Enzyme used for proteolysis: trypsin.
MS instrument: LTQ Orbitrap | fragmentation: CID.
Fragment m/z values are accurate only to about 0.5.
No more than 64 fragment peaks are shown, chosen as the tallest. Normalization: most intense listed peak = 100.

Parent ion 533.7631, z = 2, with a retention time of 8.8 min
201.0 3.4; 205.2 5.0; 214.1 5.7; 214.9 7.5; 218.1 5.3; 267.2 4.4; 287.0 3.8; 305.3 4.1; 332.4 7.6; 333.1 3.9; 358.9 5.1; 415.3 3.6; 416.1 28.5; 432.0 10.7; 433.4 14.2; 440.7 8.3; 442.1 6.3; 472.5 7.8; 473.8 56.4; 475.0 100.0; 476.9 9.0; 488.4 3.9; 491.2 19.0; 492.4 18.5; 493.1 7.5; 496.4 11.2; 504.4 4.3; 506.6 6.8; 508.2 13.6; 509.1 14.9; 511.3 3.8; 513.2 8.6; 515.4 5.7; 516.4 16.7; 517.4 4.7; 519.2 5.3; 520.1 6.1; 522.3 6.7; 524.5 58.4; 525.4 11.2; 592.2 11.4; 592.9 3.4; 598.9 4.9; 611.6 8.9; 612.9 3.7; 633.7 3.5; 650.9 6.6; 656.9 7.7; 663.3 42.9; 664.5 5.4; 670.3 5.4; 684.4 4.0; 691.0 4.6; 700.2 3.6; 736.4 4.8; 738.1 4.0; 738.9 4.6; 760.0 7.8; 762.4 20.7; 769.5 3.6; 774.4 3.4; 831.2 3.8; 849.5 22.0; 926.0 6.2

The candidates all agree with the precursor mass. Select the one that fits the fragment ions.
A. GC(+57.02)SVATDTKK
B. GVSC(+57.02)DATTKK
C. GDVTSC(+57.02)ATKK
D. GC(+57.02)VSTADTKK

Chosen: A (GC(+57.02)SVATDTKK). Count the b and y ions that match: 10 for A, 5 for B, 1 for C and 6 for D.

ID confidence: very high, 99%
Annotation: 218.1 b2; 287.0 b3-H2O; 475.0 b5; 491.2 y4; 496.4 y9-H2O^2; 524.5 precursor-H2O^2; 592.2 y5; 663.3 y6; 762.4 y7; 849.5 y8